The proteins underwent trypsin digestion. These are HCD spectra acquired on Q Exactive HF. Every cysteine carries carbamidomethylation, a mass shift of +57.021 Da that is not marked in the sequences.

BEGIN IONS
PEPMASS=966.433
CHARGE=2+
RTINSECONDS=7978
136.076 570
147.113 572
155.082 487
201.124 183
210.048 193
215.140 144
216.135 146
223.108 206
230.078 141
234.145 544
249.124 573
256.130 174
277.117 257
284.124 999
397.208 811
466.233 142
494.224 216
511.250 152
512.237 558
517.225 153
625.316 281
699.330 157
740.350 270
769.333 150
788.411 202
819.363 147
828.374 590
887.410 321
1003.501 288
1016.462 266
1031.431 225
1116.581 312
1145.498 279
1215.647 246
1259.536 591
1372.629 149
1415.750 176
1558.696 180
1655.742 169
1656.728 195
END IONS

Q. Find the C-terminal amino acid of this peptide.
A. It is lysine (K).

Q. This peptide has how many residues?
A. It contains 16 residues.

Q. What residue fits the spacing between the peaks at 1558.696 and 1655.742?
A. The peaks are 97.046 apart, matching proline (P) with residue mass 97.053.

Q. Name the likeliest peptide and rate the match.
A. FEPGELNEEFDIDYSK
Certainty: 99%

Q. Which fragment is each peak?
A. 136.076 (Y immonium), 147.113 (y1), 155.082 (internal PG), 216.135 (y2-18), 234.145 (y2), 249.124 (a2), 277.117 (b2), 284.124 (internal EPG), 397.208 (y3), 494.224 (y4-18), 511.250 (internal PGELN), 512.237 (y4), 625.316 (y5), 740.350 (y6), 819.363 (y14-18(2+)), 828.374 (y14(2+)), 887.410 (y7), 1016.462 (y8), 1145.498 (y9), 1259.536 (y10), 1372.629 (y11), 1558.696 (y13), 1655.742 (y14)

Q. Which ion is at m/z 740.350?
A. m/z 740.350, ion y6, the last 6 residues (DIDYSK), charge 1+.

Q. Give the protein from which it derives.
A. Uncharacterized protein F23B12.7 (F23B12.7, Q19753, Caenorhabditis elegans), residues 786 to 801.

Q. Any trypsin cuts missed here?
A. Zero.